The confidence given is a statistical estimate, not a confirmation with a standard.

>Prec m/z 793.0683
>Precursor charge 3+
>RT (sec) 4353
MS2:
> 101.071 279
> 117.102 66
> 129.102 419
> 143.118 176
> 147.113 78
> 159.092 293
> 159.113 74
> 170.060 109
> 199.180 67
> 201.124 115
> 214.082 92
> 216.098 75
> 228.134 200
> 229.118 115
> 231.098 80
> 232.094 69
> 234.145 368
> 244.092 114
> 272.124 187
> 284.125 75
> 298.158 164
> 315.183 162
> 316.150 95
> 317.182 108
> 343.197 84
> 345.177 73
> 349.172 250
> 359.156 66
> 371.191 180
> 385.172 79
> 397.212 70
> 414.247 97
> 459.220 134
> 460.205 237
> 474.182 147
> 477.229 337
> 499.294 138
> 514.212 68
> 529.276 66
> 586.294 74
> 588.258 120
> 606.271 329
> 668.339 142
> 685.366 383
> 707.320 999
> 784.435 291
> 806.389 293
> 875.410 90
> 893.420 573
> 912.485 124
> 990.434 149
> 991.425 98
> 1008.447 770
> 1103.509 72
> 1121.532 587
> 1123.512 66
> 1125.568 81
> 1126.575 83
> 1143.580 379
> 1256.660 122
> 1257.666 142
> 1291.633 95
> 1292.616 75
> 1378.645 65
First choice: WKVDGVVQSSGILDSVTEQDSK
Reliability: very strong
Elemental formula: C102H165N27O38; Theoretical neutral mass: 2376.1809 Da; Mass error: +0.9 ppm; Bond coverage: 19 of 21; Residues whose order the peaks leave open: W1-K2
Identified fragments:
mz,ion
147.11,y1
234.15,y2
349.17,y3
477.23,y4
606.27,y5
707.32,y6
806.39,y7
893.42,y8
1008.45,y9
1121.53,y10
1291.63,y12
315.18,b2
414.25,b3
529.28,b4
586.29,b5
685.37,b6
784.44,b7
912.49,b8
1143.58,b11
1256.66,b12
129.10,y1-H2O
459.22,y4-H2O
460.21,y4-NH3
588.26,y5-H2O
875.41,y8-H2O
990.43,y9-H2O
991.43,y9-NH3
298.16,b2-NH3
668.34,b6-NH3
1125.57,b11-H2O
201.12,internal-VT
214.08,internal-SSG-H2O
216.10,internal-QS
228.13,internal-VQ
229.12,internal-LD
231.10,internal-TE
232.09,internal-SSG
244.09,internal-QD
272.12,internal-VDG
316.15,internal-LDS
343.20,internal-KVD
345.18,internal-SSGI
359.16,internal-TEQ
371.19,internal-VDGV
474.18,internal-TEQD
101.07,Imm-Q
159.09,Imm-W
1126.58,b11-H2O 13C
1257.67,b12 13C

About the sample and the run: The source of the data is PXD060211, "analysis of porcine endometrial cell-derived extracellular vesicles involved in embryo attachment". organism=Sus scrofa domesticus. The protease used was trypsin. Instrument | Q Exactive.